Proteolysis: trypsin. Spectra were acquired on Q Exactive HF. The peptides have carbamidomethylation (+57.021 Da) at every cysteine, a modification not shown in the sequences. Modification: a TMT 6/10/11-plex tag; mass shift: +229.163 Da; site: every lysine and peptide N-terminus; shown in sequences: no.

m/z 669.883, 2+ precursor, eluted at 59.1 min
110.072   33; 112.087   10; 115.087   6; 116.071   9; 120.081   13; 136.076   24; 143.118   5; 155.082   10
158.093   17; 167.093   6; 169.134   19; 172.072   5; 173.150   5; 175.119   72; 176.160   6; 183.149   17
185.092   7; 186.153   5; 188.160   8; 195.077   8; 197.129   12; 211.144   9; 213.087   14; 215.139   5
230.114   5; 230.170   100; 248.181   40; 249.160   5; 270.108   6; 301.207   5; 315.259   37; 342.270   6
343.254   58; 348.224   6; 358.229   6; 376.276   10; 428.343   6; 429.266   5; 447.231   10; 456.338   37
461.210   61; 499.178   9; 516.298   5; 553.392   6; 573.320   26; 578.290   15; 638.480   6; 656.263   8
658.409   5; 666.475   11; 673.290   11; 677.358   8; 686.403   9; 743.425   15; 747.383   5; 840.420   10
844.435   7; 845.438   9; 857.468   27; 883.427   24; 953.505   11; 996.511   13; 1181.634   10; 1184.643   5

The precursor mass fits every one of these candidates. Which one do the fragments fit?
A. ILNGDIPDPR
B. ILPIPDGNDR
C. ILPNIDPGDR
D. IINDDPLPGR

The answer is B. Compare the matched b and y ions: 5 for A, 9 for B, 6 for C and 5 for D.

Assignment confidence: 99%
Ions assigned: 112.087 R-NH3 immonium, 158.093 y1-NH3, 175.119 y1, 230.170 intact tag, 270.108 int PDG, 315.259 a1, 343.254 b1, 428.343 a2, 456.338 b2, 461.210 y4, 499.178 int PDGND, 553.392 b3, 638.480 a4, 656.263 y6-NH3, 666.475 b4, 673.290 y6, 883.427 y8, 996.511 y9
Apparently also in the isolation window: AGASGIGNPVLYVGSTTGR (3+, m/z 669.37): 358.229 b2, 429.266 b3, 516.298 b4, 573.320 b5, 578.290 y6, 677.358 y7, 686.403 b6, 743.425 b7, 840.420 y8, 857.468 b8, 953.505 y9